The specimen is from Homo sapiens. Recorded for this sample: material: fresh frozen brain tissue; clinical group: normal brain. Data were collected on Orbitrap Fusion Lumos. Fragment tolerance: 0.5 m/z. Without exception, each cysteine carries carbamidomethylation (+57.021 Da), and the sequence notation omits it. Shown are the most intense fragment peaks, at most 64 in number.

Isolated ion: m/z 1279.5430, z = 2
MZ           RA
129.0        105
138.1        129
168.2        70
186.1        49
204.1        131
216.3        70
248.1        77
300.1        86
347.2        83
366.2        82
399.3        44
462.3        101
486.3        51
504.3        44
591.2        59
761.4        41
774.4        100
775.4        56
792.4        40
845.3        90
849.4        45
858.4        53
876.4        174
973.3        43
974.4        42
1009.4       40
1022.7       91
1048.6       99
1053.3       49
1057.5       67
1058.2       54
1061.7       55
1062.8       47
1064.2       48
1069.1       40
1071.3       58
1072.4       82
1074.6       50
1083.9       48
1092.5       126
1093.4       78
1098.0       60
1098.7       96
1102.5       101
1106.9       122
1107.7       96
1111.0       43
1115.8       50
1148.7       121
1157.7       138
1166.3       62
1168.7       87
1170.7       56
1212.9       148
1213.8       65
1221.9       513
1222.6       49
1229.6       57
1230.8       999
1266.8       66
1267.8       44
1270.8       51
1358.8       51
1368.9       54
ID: ETSVSKEDTDHEEKAS[Phospho]NEDVTK - 0.98
PTMs: phosphorylation on S16
Chemical formula: C99H161N28O49P
Intensity explained: 52%
Cleavages seen: 10 of 21
Taxon: Homo sapiens
Ions assigned: 129.0 [y1-18]; 248.1 [y2]; 300.1 [b3-18]; 347.2 [y3]; 399.3 [b4-18]; 462.3 [y4]; 486.3 [b5-18]; 504.3 [b5]; 591.2 [y5]; 761.4 [b7]; 774.4 [y7-98]; 775.4 [y7-98 isotope]; 845.3 [y8-98]; 858.4 [b8-18]; 876.4 [b8]; 973.3 [y9-98]; 1022.7 [y18-98(2+)]; 1057.5 [b19-98(2+)]; 1074.6 [b10-18]; 1092.5 [b10]; 1093.4 [b10 isotope]; 1102.5 [y10-98]; 1106.9 [b20-98(2+) or b19(2+)]; 1157.7 [b21-98(2+)]; 1166.3 [y21-98(2+)]; 1229.6 [b11]; 1230.8 [prec-98(2+)]; 1358.8 [b12]